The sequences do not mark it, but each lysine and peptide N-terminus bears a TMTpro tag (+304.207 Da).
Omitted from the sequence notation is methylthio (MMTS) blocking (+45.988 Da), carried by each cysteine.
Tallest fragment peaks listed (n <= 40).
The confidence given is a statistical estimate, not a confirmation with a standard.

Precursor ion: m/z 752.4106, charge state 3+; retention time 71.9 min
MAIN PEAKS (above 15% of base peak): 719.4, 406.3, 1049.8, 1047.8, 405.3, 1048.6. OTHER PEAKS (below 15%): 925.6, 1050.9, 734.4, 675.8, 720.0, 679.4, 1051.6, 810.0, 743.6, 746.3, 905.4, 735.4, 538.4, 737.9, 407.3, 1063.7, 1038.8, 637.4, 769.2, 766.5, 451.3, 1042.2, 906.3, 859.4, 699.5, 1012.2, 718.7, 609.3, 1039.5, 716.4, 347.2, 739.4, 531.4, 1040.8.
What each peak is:
y1 +K 451.3
y2 +S 538.4
y3 +V 637.4
y4 +E 766.5
y8²⁺ 675.8
y13²⁺ 925.6
b1 +T 406.3
b4 +PSE 719.4
b6 +AD 905.4
b7²⁺ +R 531.4
b11²⁺ 810.0
b12²⁺ +V 859.4
b1 13C 407.3
b6 13C 906.3
Best match: TPSEADRWLEEVSK
Certainty: near certain, 99%
Theoretical neutral mass: 2254.2091 Da; Mass error: +0.4 ppm; Protein match: Protein numb homolog (NUMB, P49757); Measured neutral mass: 2254.210 Da; Order taken from the database: P2-E4, A5-D6, W8-E10

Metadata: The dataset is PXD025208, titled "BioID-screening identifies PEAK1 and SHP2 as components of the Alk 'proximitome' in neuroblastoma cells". Sample origin: Homo sapiens. Recorded for this sample: strain: neuroblastoma cell line expressing inducible ALK-BirA*; material: cells; extract: streptavidin pull-down of biotinylated proteins. Enzymatic digestion was performed using trypsin. The spectra come from Orbitrap Fusion Lumos, and fragmentation was by CID. Fragments were measured at unit resolution, so match them within 0.5 m/z.